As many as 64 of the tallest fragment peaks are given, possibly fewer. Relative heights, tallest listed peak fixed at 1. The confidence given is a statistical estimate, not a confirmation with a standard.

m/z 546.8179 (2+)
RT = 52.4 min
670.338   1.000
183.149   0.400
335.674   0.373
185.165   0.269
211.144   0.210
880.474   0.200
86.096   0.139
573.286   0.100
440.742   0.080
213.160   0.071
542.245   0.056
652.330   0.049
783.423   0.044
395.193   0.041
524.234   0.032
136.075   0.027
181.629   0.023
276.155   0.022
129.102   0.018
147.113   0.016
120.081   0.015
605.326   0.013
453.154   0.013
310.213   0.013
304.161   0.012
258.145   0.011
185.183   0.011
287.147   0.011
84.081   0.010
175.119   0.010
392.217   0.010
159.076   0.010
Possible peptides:
1) VIPLPPAEEK (high, 99%)
Mass error: -1.3 ppm; Explained intensity: 95%; Backbone bonds with an ion: 6 of 9; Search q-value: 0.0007; Measured neutral mass: 1091.621 Da; Stretches of unproven order: V1-I2, P6-E8
Peak identities: 670.338 [y6+] | 183.149 [int(IP-CO)] | 335.674 [y6++] | 185.165 [a2+] | 211.144 [int(IP)] | 880.474 [y8+] | 86.096 [imm L/I] | 573.286 [y5+] | 440.742 [y8++] | 213.160 [b2+] | 652.330 [y6-H2O+] | 783.423 [y7+] | 395.193 [int(PPAE)] | 524.234 [int(PPAEE)] | 276.155 [y2+] | 129.102 [y1-H2O+] | 147.113 [y1+] | 605.326 [int(PLPPAE)] | 310.213 [b3+] | 258.145 [y2-H2O+] | 287.147 [y5++] | 84.081 [imm K-NH3] | 392.217 [y7++]

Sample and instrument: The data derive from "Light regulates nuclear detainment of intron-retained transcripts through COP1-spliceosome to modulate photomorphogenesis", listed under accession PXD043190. The sample was taken from Arabidopsis thaliana. The sample: genotype: DCS2 overexpression (YFP tag); treatment: immunoprecipitation bait DCS2 (YFP tag). Digestion was done with trypsin. Instrument = Orbitrap Fusion; fragmentation = HCD.